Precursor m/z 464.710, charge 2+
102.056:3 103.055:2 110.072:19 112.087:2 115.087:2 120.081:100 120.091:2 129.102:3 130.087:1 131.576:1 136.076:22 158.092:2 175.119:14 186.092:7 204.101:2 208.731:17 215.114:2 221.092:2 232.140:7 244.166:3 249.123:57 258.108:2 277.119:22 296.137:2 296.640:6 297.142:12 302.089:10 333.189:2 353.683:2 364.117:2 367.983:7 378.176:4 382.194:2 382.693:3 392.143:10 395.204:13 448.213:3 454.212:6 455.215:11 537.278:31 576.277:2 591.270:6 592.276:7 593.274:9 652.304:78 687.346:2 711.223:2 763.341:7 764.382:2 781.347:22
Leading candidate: FEDAAYGR
P(correct): 0.99
Modified residues: none
Formula: C41H57N11O14
Bonds covered: 6 of 7
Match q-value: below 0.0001
Explained peaks: 175.119 is y1 +R; 232.140 is y2 +G; 395.204 is y3 +Y; 537.278 is y5 +AA; 652.304 is y6 +D; 781.347 is y7 +E; 277.119 is b2 +FE; 392.143 is b3 +D; 158.092 is y1-NH3; 215.114 is y2-NH3; 378.176 is y3-NH3; 763.341 is y7-H2O; 249.123 is a2; 221.092 is int. YG; 258.108 is int. DAA; 102.056 is imm E; 112.087 is imm R-NH3; 120.081 is imm F; 136.076 is imm Y

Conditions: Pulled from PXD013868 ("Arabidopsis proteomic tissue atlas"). Source organism: Arabidopsis thaliana. For digestion, trypsin was used. Instrument and fragmentation method: Q Exactive HF, HCD.